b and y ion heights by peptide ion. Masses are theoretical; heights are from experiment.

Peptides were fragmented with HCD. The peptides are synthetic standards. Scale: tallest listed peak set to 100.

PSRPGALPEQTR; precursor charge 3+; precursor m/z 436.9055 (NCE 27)
BEGIN PEAKS
m/z:175.119 | intensity:2 | assignment:y1
m/z:276.167 | intensity:3 | assignment:y2
m/z:283.656 | intensity:16 | assignment:b6^2
m/z:315.664 | intensity:83 | assignment:y5^2
m/z:340.198 | intensity:28 | assignment:b7^2
m/z:341.193 | intensity:4 | assignment:b3
m/z:372.206 | intensity:3 | assignment:y6^2
m/z:388.724 | intensity:3 | assignment:b8^2
m/z:404.225 | intensity:15 | assignment:y3
m/z:495.267 | intensity:2 | assignment:b5
m/z:533.268 | intensity:21 | assignment:y4
m/z:562.812 | intensity:2 | assignment:y10^2
m/z:566.305 | intensity:66 | assignment:b6
m/z:606.328 | intensity:25 | assignment:y11^2
m/z:630.321 | intensity:100 | assignment:y5
m/z:679.389 | intensity:40 | assignment:b7
END PEAKS

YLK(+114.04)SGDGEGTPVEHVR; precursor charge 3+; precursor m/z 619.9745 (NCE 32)
BEGIN PEAKS
m/z:175.119 | intensity:7 | assignment:y1
m/z:274.187 | intensity:4 | assignment:y2
m/z:277.155 | intensity:8 | assignment:b2
m/z:320.182 | intensity:2 | assignment:y5^2
m/z:368.709 | intensity:50 | assignment:y6^2
m/z:411.246 | intensity:14 | assignment:y3
m/z:419.233 | intensity:2 | assignment:y7^2
m/z:512.265 | intensity:2 | assignment:y9^2
m/z:519.293 | intensity:16 | assignment:b3
m/z:540.289 | intensity:27 | assignment:y4
m/z:540.775 | intensity:2 | assignment:y10^2
m/z:606.325 | intensity:2 | assignment:b4
m/z:639.357 | intensity:17 | assignment:y5
m/z:670.315 | intensity:9 | assignment:y13^2
m/z:736.410 | intensity:100 | assignment:y6
m/z:778.373 | intensity:3 | assignment:b6
m/z:791.384 | intensity:14 | assignment:y14^2
m/z:835.394 | intensity:3 | assignment:b7
m/z:837.458 | intensity:4 | assignment:y7
m/z:894.479 | intensity:15 | assignment:y8
m/z:964.437 | intensity:3 | assignment:b8
m/z:1021.458 | intensity:7 | assignment:b9
m/z:1023.522 | intensity:2 | assignment:y9
m/z:1080.543 | intensity:4 | assignment:y10
m/z:1122.506 | intensity:3 | assignment:b10
m/z:1252.592 | intensity:2 | assignment:y12
m/z:1339.624 | intensity:3 | assignment:y13
END PEAKS

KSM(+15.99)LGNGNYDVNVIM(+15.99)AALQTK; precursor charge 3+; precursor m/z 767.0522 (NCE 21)
BEGIN PEAKS
m/z:147.113 | intensity:12 | assignment:y1
m/z:248.160 | intensity:28 | assignment:y2
m/z:363.170 | intensity:4 | assignment:b3
m/z:376.219 | intensity:24 | assignment:y3
m/z:389.710 | intensity:8 | assignment:y7^2
m/z:446.252 | intensity:38 | assignment:y8^2
m/z:476.254 | intensity:4 | assignment:b4
m/z:489.303 | intensity:30 | assignment:y4
m/z:491.227 | intensity:4 | assignment:b9^2
m/z:495.786 | intensity:10 | assignment:y9^2
m/z:548.740 | intensity:20 | assignment:b10^2
m/z:552.808 | intensity:16 | assignment:y10^2
m/z:560.340 | intensity:20 | assignment:y5
m/z:598.274 | intensity:24 | assignment:b11^2
m/z:602.342 | intensity:6 | assignment:y11^2
m/z:631.377 | intensity:32 | assignment:y6
m/z:655.296 | intensity:52 | assignment:b12^2
m/z:704.830 | intensity:100 | assignment:b13^2
m/z:761.372 | intensity:68 | assignment:b14^2
m/z:778.413 | intensity:70 | assignment:y7
m/z:818.383 | intensity:8 | assignment:b8
m/z:834.890 | intensity:14 | assignment:b15^2
m/z:870.408 | intensity:14 | assignment:b16^2
m/z:891.497 | intensity:96 | assignment:y8
m/z:905.927 | intensity:24 | assignment:b17^2
m/z:962.469 | intensity:10 | assignment:b18^2
m/z:981.446 | intensity:6 | assignment:b9
m/z:990.565 | intensity:12 | assignment:y9
m/z:1026.498 | intensity:8 | assignment:b19^2
m/z:1077.022 | intensity:8 | assignment:b20^2
m/z:1096.473 | intensity:18 | assignment:b10
m/z:1104.608 | intensity:26 | assignment:y10
m/z:1195.541 | intensity:14 | assignment:b11
m/z:1203.677 | intensity:2 | assignment:y11
m/z:1309.584 | intensity:8 | assignment:b12
m/z:1318.703 | intensity:2 | assignment:y12
m/z:1408.653 | intensity:10 | assignment:b13
m/z:1521.737 | intensity:2 | assignment:b14
END PEAKS